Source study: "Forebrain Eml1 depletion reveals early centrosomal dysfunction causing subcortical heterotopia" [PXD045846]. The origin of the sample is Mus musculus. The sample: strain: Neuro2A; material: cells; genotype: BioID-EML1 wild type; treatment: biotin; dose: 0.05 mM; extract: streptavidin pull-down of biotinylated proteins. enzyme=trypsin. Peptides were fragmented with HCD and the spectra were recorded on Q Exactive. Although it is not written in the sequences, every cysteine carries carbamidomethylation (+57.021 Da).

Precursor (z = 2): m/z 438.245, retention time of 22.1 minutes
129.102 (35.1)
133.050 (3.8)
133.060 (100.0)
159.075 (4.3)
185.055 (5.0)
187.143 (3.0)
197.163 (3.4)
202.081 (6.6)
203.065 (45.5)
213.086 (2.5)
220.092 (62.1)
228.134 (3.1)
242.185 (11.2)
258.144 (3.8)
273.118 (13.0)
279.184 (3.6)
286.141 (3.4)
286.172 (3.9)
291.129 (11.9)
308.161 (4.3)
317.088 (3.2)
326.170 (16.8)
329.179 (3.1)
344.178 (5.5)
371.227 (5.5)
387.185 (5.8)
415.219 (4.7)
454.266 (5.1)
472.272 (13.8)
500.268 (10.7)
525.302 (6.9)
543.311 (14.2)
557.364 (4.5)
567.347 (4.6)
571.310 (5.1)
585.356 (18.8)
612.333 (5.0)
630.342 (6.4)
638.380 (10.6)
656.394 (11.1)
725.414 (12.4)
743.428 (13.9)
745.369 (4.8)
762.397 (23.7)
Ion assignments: y1 (133.06), y2 (220.09), b4 (329.18), b6 (543.31), b7 (656.39), b8 (743.43), y2-H2O (202.08), y2-NH3 (203.07), b6-H2O (525.30), b7-H2O (638.38), b8-H2O (725.41), internal AS (159.08), internal ASV (258.14)
Peptide: AASVTILSN, confident, 98%
PTMs: none
Elemental formula: C37H66N10O14
Calculated monoisotopic mass: 874.4760 Da
Explained intensity: 54%
From protein: Adhesion G-protein coupled receptor V1 (Adgrv1, Q8VHN7)
Position in protein: 131-139
Observed mass: 874.475 Da